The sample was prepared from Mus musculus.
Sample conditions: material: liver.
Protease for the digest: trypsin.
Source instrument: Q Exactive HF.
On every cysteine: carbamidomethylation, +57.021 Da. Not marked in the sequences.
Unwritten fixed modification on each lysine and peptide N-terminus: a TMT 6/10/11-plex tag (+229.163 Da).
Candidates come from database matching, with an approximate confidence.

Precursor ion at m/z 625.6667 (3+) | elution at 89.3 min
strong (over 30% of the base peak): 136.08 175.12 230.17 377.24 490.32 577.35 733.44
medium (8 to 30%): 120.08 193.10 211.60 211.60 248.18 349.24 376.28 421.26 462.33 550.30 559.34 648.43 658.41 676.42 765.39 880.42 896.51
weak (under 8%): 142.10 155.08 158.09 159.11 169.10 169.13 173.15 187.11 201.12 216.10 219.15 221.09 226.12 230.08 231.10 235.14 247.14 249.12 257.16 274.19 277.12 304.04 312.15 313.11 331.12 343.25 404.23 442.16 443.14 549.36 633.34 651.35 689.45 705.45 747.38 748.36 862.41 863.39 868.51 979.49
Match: FISVGYVDNTEFVR
Match probability: 99%
Runners-up: none
Mods: only the fixed ones; Elemental formula: C84[13C]4H132N19[15N]O25; Monoisotopic mass: 1873.9777 Da; Precursor mass error: +0.3 ppm; Bonds covered: 13 of 13; Measured neutral mass: 1873.978 Da; Order not fixed by the main ion series: none
Fragment annotation:
- 120.08: Imm-F
- 136.08: Imm-Y
- 158.09: y1-17
- 159.11: int(SV-28)
- 169.10: int(SV-18)
- 175.12: y1
- 187.11: int(SV)
- 193.10: int(GY-28)
- 201.12: int(IS)
- 216.10: int(NT)
- 219.15: int(FV-28)
- 221.09: int(GY)
- 230.08: int(DN)
- 230.17: cleaved tag
- 231.10: int(TE)
- 247.14: int(FV)
- 249.12: int(EF-28)
- 257.16: y2-17
- 274.19: y2
- 277.12: int(EF)
- 313.11: int(DNT-18)
- 331.12: int(DNT)
- 349.24: a1
- 377.24: b1
- 404.23: y3-17
- 421.26: y3
- 462.33: a2
- 490.32: b2
- 549.36: a3
- 550.30: y4
- 559.34: b3-18
- 577.35: b3
- 633.34: y5-18
- 648.43: a4
- 651.35: y5
- 658.41: b4-18
- 676.42: b4
- 705.45: a5
- 733.44: b5
- 747.38: y6-18
- 748.36: y6-17
- 765.39: y6
- 862.41: y7-18
- 863.39: y7-17
- 868.51: a6
- 880.42: y7
- 896.51: b6
- 979.49: y8